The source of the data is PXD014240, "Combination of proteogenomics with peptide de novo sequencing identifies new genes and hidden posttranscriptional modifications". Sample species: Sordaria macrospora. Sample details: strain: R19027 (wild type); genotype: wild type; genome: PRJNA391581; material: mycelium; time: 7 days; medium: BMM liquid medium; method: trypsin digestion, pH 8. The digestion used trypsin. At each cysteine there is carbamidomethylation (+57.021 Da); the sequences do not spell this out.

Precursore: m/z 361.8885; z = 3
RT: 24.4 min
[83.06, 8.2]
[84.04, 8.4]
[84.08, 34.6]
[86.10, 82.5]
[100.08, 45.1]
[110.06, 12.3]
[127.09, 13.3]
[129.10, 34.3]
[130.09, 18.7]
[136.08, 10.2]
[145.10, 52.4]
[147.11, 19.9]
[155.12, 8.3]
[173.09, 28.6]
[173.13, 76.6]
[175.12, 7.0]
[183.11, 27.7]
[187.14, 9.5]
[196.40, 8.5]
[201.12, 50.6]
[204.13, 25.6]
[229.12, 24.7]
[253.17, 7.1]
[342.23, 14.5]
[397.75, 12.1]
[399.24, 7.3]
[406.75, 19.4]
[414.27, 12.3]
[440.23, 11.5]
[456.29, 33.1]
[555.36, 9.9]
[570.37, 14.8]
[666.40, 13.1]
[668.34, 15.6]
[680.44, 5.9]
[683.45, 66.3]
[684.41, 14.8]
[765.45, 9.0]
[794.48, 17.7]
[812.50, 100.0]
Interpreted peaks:
mz,ion
147.11,y1 +K
204.13,y2 +G
414.27,y4 +PL
570.37,y5 +R
683.45,y6 +L
342.23,y6++
812.50,y7 +E
406.75,y7++
456.29,y8++ +V
173.09,b2 +AT
129.10,y1-H2O
130.09,y1-NH3
794.48,y7-H2O
397.75,y7-H2O++
145.10,a2
173.13,internal TV-CO
183.11,internal TV-H2O
201.12,internal TV
229.12,internal VE
399.24,internal ELR
84.04,imm(E-H2O)
84.08,imm(K-NH3)
86.10,imm(L/I)
Candidates, best first:
1) ATVELRPLGK	high
Chemical formula: C48H86N14O14
Calculated mass: 1082.6448 Da
Precursor error: -1.0 ppm
Explained intensity: 79%
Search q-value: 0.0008
From protein: Peptidase M20 dimerisation domain-containing protein (SMACR_06937, A0A8S8ZS56)
Position in protein: 115-124
Taxon: Sordaria macrospora
Measured neutral mass: 1082.644 Da